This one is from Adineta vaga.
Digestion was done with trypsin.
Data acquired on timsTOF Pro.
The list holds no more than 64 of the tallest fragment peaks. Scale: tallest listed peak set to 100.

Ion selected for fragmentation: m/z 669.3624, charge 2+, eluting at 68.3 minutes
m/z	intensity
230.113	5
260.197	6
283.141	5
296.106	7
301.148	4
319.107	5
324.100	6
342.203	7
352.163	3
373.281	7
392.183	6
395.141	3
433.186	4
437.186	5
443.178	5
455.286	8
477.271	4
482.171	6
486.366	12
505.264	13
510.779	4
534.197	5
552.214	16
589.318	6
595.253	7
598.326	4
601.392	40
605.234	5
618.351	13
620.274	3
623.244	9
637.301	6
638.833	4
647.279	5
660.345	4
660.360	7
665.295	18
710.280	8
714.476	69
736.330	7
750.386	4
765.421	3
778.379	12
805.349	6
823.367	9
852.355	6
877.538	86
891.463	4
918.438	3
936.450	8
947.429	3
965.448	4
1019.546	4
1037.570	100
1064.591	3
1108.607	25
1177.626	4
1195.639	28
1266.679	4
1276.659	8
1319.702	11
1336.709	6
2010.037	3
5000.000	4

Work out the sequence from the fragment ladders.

The precursor has m/z 669.3624 and charge 2+, which gives a neutral mass of 1336.710 Da.

y ladder as read from the C-terminus, with water plus a proton (19.018) as the base:
y2 260.197: +241.179 = a gap that fits K + L/I (order open)
y3 373.281: +113.084 = L/I
y4 486.366: +113.085 = L/I
y5 601.392: +115.026 = D
y6 714.476: +113.084 = L/I
y7 877.538: +163.062 = Y
y8 1037.570: +160.032 = C(+57.02)
y9 1108.607: +71.037 = A
y10 1195.639: +87.032 = S
y11 1266.679: +71.040 = A
Interval from the last y ion to the full peptide (MH+): 71.04 = A

b series, reading in from the N-terminus, initial value a proton (1.007):
b ion 230.113: +229.106 = a gap that fits Q + T (order open)
b ion 301.148: +71.035 = A
b ion 852.355: +551.207 = a gap, left open
b ion 965.448: +113.093 = L/I
From the end of the b ladder to the whole peptide (MH+, less water): 354.26 = a gap, left open

Putting the steps together: AASAC[Carbamidomethyl]YLDLL[241.179 Da]. This is not a full sequence. Leu and Ile weigh the same, so both are written L.

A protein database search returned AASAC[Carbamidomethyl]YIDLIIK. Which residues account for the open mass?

The gap of 241.179 is IK, calculated 241.179.
Total: 1336.706 Da calculated, 1336.710 Da from the precursor.

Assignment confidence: firm
Ions assigned: {"230.113": "b3", "260.197": "y2", "283.141": "b4-H2O", "296.106": "internal C[Carbamidomethyl]Y-CO", "301.148": "b4", "319.107": "internal SAC[Carbamidomethyl]", "324.100": "internal C[Carbamidomethyl]Y", "342.203": "internal IDL", "373.281": "y3", "392.183": "internal YID", "395.141": "internal AC[Carbamidomethyl]Y", "437.186": "internal C[Carbamidomethyl]YI", "455.286": "internal IDLI", "482.171": "internal SAC[Carbamidomethyl]Y", "486.366": "y4", "505.264": "internal YIDL", "510.779": "y8-NH3++", "552.214": "internal C[Carbamidomethyl]YID", "589.318": "y10-H2O++", "598.326": "y10++", "601.392": "y5", "660.360": "precursor-H2O++", "714.476": "y6", "852.355": "b8", "877.538": "y7", "947.429": "b9-H2O", "965.448": "b9", "1037.570": "y8", "1108.607": "y9", "1177.626": "y10-H2O", "1195.639": "y10", "1266.679": "y11"}